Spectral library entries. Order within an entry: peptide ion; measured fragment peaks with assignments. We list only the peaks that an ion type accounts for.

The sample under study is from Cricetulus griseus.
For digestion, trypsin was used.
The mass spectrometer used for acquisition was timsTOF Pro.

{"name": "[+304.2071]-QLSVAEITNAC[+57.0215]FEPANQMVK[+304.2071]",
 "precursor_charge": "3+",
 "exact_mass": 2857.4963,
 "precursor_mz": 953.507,
 "masses": [120.081, 169.095, 411.201, 451.319, 542.235, 550.386, 633.384, 681.428, 732.454, 803.491, 809.483, 923.527, 932.535, 994.568, 1045.625, 1074.580, 1091.619, 1128.658, 1220.658, 1260.713, 1313.739, 1331.749, 1749.865, 2178.088],
 "heights": [0.173, 0.141, 0.028, 0.240, 0.068, 0.217, 0.082, 0.191, 0.163, 0.265, 0.103, 0.122, 0.396, 0.029, 0.296, 0.082, 1.000, 0.126, 0.080, 0.028, 0.051, 0.631, 0.032, 0.072],
 "ann": ["imm(F)", "internal PA", "internal PANQ", "y1", "internal PANQM", "y2", "b3", "y3", "b4", "b5", "y4", "y5", "b6", "y6", "b7", "y7-NH3", "y7", "b8-H2O", "y8", "b9", "b10-H2O", "b10", "b13-H2O", "b17"]}
ID confidence: almost certain

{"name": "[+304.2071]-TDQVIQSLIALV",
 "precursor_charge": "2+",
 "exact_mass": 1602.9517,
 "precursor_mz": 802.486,
 "masses": [242.149, 311.170, 329.183, 521.287, 621.353, 649.346, 720.419, 731.392, 748.414, 833.499, 861.497, 961.562, 989.556, 1058.579, 1076.594, 1171.656, 1189.673],
 "heights": [0.018, 0.066, 0.023, 0.063, 0.015, 0.331, 0.071, 0.020, 1.000, 0.015, 0.827, 0.014, 0.190, 0.616, 0.448, 0.175, 0.068],
 "ann": ["internal IQ", "internal IQS-H2O", "internal IQS", "b2", "a3", "b3", "a4", "b4-NH3", "b4", "a5", "b5", "a6", "b6", "b7-H2O", "b7", "b8-H2O", "b8"]}
ID confidence: almost certain